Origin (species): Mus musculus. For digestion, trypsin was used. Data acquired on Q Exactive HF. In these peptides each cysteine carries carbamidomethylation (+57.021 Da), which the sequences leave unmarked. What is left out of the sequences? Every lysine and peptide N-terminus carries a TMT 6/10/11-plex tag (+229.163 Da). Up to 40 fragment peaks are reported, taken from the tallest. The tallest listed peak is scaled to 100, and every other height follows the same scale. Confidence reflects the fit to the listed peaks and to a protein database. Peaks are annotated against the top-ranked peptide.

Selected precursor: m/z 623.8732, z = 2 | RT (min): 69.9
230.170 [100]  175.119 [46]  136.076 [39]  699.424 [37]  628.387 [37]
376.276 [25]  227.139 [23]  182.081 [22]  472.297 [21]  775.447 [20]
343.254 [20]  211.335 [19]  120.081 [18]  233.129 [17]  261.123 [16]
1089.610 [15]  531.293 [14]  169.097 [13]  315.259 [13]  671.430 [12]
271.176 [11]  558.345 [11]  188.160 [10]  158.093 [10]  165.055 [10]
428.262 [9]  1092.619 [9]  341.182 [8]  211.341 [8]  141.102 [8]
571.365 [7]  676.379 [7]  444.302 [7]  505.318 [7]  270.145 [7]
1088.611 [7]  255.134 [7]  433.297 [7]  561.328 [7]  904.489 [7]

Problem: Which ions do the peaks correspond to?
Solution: y1 = 175.119 | y6 = 676.379 | y7 = 775.447 | y8 = 904.489 | b1 = 343.254 | b2 = 472.297 | b3 = 571.365 | b4 = 628.387 | b5 = 699.424 | y1-NH3 = 158.093 | y2-NH3 = 271.176 | y4-NH3 = 531.293 | a1 = 315.259 | a2 = 444.302 | a5 = 671.430 | internal AP-CO = 141.102 | internal AP = 169.097 | internal PY-CO = 233.129 | internal PY = 261.123 | immonium Y = 136.076 | intact tag = 230.170

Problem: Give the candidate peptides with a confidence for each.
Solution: LEVGAPYLR (confident, 99%)

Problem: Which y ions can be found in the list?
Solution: y1, y6, y7 and y8.

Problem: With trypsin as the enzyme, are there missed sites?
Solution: None present.